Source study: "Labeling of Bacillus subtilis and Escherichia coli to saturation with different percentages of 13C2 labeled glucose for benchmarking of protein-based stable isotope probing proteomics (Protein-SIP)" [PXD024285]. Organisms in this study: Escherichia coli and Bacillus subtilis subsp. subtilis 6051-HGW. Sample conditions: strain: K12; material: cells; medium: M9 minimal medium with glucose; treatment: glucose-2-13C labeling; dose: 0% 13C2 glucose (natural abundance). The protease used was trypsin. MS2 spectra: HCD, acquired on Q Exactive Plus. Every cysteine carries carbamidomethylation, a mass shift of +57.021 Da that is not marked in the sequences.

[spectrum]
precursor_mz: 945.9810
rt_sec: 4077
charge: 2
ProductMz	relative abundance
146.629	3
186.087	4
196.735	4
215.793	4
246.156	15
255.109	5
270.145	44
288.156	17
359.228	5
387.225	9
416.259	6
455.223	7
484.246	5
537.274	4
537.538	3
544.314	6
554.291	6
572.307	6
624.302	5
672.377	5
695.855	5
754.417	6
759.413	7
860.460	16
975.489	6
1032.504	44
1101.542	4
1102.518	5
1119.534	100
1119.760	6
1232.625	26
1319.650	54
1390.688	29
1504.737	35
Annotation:
246.156: y2 +AR
416.259: y4 +GL
544.314: y5 +Q
672.377: y6 +Q
759.413: y7 +S
860.460: y8 +T
975.489: y9 +D
1032.504: y10 +G
1119.534: y11 +S
1232.625: y12 +I
1319.650: y13 +S
1390.688: y14 +A
695.855: y14(2+)
1504.737: y15 +N
288.156: b3 +TSV
387.225: b4 +V
572.307: b6 +NA
1101.542: y11-18
1102.518: y11-17
270.145: b3-18
484.246: b5-17
554.291: b6-18
754.417: b8-18
359.228: a4
186.087: int NA
Proposed peptide: TSVVNASISGDTSQQGLAR
Match confidence: almost certain
Calculated monoisotopic mass: 1889.9443 Da
Intensity explained: 92%
Backbone bonds with an ion: 14 of 18
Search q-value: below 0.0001
Source protein: Thioesterase 1/protease 1/lysophospholipase L1 (tesA, P0ADA1)
Order taken from the database: T1-V3, G16-L17, A18-R19